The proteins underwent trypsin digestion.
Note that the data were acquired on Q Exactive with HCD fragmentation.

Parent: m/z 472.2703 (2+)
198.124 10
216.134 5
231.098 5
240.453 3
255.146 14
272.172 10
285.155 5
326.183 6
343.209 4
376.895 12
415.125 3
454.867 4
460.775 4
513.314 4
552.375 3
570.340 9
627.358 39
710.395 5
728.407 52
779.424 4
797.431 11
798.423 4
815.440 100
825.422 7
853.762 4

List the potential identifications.
KSTIETHK, 0.90

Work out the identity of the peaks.
815.440 is y7 | 728.407 is y6 | 627.358 is y5 | 797.431 is b7 | 710.395 is y6-H2O | 779.424 is b7-H2O

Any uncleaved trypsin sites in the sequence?
Missed cleavage count: 1; located after K1.